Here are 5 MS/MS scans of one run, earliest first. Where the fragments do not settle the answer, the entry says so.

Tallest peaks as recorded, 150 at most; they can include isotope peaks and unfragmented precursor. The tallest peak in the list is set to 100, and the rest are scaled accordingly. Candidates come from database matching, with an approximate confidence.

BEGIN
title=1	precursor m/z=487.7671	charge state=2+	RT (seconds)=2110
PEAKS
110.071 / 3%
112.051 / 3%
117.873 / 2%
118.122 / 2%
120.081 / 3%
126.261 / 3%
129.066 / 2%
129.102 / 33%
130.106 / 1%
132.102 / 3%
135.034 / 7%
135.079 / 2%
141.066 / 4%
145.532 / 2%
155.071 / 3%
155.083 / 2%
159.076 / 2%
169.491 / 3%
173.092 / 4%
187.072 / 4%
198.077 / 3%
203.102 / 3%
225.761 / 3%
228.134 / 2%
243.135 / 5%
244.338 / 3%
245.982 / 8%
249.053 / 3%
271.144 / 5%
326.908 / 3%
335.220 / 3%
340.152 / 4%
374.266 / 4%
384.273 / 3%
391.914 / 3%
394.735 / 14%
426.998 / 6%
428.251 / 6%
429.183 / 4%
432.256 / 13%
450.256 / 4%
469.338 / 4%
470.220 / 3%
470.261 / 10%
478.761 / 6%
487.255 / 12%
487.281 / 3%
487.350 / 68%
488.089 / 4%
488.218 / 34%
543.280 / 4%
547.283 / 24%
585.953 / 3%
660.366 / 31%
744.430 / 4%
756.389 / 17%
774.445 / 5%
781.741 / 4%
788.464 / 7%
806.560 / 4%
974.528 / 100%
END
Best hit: GEKLDGRSL
ID confidence: 99%
Theoretical neutral mass: 973.5193 Da | Cleavages seen: 5 of 8 | Stretches of unproven order: G1-E2, G6-S8
Fragment annotation: y(1) at 132.10 | y(4) at 432.26 | y(5) at 547.28 | y(6) at 660.37 | y(7) at 788.46 | y(7)++ at 394.74 | b(2) at 187.07 | b(4) at 428.25 | b(5) at 543.28 | y(8)-H2O++ at 450.26 | a(2) at 159.08 | parent-H2O++ at 478.76 | parent at 974.53

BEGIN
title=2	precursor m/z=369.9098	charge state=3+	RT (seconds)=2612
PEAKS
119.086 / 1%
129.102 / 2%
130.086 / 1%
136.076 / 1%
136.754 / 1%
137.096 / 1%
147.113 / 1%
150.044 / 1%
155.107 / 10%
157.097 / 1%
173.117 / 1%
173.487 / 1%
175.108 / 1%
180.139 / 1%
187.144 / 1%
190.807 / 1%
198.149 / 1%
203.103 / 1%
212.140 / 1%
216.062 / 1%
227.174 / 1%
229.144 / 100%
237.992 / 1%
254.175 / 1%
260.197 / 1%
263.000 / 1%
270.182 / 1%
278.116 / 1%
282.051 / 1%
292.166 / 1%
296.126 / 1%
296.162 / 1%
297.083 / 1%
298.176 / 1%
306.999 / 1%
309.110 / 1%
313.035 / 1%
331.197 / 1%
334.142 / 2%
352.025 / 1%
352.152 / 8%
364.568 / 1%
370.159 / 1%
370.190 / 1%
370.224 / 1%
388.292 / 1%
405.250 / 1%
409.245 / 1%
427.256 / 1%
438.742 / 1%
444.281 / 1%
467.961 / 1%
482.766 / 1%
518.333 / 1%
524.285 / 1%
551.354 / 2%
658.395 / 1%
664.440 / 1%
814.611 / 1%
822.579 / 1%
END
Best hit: KTTILYKLK
ID confidence: 80%
Alternatives: KTTLLYKLK (confidence 10%)
I/L variants: identical fragment masses.
Fragment annotation (best match): y(1) at 147.11 | y(2) at 260.20 | y(3) at 388.29 | y(4) at 551.35 | y(5) at 664.44 | b(3) at 331.20 | b(4) at 444.28 | y(1)-H2O at 129.10 | y(1)-NH3 at 130.09 | b(2)-H2O at 212.14 | b(3)-H2O++ at 157.10 | b(4)-NH3 at 427.26 | b(5)-H2O++ at 270.18 | immonium Y at 136.08

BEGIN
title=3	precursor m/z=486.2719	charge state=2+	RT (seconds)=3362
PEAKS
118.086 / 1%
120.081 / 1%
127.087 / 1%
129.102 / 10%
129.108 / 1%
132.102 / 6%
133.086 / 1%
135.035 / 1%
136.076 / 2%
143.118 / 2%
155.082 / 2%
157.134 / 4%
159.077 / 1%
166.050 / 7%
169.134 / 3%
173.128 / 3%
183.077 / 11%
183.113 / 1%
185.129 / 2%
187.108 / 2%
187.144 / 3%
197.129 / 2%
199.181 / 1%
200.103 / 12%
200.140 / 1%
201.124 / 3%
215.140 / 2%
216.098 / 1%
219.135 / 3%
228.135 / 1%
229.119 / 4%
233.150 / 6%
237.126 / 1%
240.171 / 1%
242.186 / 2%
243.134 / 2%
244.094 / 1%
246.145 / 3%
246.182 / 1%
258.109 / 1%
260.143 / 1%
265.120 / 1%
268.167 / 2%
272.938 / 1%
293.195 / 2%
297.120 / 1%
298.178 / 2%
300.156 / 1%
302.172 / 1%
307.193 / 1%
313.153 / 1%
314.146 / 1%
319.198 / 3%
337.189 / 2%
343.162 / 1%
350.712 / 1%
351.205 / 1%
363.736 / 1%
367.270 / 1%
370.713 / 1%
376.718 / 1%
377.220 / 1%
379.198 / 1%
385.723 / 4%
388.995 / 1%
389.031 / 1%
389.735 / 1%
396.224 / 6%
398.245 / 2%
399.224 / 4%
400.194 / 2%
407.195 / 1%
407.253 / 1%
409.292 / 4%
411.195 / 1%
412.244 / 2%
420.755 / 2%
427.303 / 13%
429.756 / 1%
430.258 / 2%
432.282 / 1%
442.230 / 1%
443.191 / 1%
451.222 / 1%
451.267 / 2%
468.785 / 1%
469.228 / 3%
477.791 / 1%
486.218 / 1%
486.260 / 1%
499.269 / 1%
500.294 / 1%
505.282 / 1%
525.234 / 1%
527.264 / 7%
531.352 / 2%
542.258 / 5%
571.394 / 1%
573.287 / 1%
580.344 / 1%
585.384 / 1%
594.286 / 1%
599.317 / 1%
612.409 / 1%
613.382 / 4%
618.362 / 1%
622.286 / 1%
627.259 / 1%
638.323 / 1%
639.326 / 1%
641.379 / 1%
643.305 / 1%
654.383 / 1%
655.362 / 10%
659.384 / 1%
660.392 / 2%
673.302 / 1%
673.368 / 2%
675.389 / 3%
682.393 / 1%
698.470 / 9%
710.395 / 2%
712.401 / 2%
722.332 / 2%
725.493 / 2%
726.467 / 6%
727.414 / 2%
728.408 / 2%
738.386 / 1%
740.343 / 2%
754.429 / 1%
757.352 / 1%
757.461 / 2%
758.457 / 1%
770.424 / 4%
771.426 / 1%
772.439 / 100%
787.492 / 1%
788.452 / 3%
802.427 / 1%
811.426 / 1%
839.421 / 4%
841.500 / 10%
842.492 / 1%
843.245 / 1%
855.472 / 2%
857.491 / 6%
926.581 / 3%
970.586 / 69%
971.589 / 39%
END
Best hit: AQPGIQMKV
ID confidence: 99%
Theoretical neutral mass: 970.5270 Da | Cleavages seen: 7 of 8 | Stretches of unproven order: A1-Q2
Fragment annotation: y(1) at 118.09 | y(2) at 246.18 | y(3) at 377.22 | y(4) at 505.28 | y(5) at 618.36 | y(6) at 675.39 | y(7) at 772.44 | b(2) at 200.10 | b(2)-NH3 at 183.08 | int(PGI) at 268.17 | int(QPGI) at 396.22 | int(PGIQM) at 527.26 | int(PGIQMK) at 655.36

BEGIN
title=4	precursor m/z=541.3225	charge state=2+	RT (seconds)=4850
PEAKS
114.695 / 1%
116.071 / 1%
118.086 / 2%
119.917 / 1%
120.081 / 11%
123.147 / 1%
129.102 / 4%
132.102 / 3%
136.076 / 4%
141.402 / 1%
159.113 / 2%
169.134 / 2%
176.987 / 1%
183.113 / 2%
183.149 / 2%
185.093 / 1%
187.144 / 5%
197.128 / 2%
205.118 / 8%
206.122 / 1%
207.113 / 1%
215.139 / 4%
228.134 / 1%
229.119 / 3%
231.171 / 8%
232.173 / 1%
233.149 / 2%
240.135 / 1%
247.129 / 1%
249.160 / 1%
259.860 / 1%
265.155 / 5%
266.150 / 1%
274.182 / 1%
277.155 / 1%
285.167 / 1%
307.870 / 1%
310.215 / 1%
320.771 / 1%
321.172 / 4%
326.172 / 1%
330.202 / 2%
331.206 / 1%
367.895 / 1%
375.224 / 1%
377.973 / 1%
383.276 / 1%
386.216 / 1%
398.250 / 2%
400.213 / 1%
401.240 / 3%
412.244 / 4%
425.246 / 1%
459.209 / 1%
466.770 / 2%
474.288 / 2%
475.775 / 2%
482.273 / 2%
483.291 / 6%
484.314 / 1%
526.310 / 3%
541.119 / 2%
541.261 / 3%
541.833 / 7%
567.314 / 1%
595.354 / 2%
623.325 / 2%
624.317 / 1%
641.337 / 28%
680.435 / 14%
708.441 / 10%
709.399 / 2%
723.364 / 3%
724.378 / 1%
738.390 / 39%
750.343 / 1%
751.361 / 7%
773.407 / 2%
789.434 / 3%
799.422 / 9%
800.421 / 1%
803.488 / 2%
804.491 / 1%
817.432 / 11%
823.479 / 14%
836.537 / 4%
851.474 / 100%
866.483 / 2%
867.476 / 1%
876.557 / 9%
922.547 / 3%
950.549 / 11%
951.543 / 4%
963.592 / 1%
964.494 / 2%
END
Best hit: RQLQDPLVI
ID confidence: 95%
Theoretical neutral mass: 1080.6291 Da | Cleavages seen: 7 of 8 | Stretches of unproven order: R1-Q2
Fragment annotation: y(1) at 132.10 | y(2) at 231.17 | b(2) at 285.17 | b(3) at 398.25 | b(4) at 526.31 | b(5) at 641.34 | b(5)++ at 321.17 | b(6) at 738.39 | b(7) at 851.47 | b(8) at 950.55 | b(8)++ at 475.78 | b(5)-H2O at 623.33 | b(5)-NH3 at 624.32 | b(8)-H2O++ at 466.77 | a(7) at 823.48 | a(8) at 922.55 | int(PLV) at 310.22 | int(DPL) at 326.17 | y(2) 13C at 232.17

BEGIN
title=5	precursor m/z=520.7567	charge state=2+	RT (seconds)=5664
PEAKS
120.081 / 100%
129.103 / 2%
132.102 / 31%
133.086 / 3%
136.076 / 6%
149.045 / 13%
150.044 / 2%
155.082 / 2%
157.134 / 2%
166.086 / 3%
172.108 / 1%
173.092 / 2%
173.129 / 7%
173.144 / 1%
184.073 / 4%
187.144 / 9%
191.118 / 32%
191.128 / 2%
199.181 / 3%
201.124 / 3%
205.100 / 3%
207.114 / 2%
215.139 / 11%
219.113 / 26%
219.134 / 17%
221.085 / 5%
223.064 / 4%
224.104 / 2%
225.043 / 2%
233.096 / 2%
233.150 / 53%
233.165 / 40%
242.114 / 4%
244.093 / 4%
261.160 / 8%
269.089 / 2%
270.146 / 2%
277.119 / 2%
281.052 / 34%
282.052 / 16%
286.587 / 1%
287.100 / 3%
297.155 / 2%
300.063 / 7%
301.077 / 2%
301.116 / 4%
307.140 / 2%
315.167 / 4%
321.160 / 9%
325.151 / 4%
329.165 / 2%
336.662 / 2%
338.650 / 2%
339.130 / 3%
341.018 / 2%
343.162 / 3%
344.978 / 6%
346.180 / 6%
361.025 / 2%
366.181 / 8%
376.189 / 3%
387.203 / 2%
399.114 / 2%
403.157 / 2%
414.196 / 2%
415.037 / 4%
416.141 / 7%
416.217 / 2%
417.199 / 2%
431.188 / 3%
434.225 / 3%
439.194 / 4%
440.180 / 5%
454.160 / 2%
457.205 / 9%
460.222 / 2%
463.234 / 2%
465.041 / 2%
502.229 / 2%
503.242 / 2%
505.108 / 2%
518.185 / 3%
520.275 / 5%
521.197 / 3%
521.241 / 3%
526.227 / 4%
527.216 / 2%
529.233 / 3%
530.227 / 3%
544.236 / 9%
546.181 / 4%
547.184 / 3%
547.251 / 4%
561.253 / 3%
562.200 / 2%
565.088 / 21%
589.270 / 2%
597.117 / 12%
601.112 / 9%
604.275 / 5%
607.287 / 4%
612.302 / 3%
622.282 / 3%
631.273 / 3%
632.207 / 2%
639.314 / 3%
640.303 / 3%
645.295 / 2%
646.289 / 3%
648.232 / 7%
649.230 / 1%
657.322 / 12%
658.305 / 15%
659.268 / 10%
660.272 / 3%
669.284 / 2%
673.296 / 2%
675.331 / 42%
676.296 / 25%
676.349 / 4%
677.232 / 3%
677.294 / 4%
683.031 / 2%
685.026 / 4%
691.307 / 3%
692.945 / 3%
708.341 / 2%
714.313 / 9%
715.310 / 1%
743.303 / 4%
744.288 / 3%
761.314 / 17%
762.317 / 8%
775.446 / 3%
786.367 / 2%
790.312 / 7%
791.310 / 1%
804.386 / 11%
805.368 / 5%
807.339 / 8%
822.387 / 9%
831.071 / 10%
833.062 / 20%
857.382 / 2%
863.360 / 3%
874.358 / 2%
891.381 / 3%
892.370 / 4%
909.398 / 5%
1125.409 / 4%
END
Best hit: FAFPGSTNSL
ID confidence: 99%
Theoretical neutral mass: 1039.4975 Da | Cleavages seen: 7 of 9 | Stretches of unproven order: F1-A2, G5-S6
Fragment annotation: y(1) at 132.10 | y(2) at 219.13 | y(4) at 434.23 | y(7) at 675.33 | b(2) at 219.11 | b(3) at 366.18 | b(4) at 463.23 | b(6) at 607.29 | b(7) at 708.34 | y(2)-H2O at 201.12 | y(3)-H2O at 315.17 | y(4)-H2O at 416.22 | y(4)-NH3 at 417.20 | y(5)-H2O at 503.24 | y(6)-NH3 at 561.25 | y(7)-H2O at 657.32 | y(7)-NH3 at 658.31 | y(8)-H2O at 804.39 | y(8)-NH3 at 805.37 | a(2) at 191.12 | int(PGS-H2O) at 224.10 | int(PGS) at 242.11 | int(PGST) at 343.16 | int(PGSTN) at 457.21 | int(PGSTNS) at 544.24 | immonium F at 120.08
Another precursor seems to contribute: FLDGNEMTL (2+), giving y(2) at 233.15 | b(2) at 261.16 | b(3) at 376.19 | b(5) at 547.25 | b(6) at 676.30 | b(7) at 807.34

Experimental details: Material from Homo sapiens was analysed. The sample: material: primary tumor tissue (colon); clinical group: colorectal adenocarcinoma; extract: HLA class I peptides (W6/32 immunoprecipitation). Digestion enzyme: none used. Measurements were performed with Orbitrap Ascend as the instrument.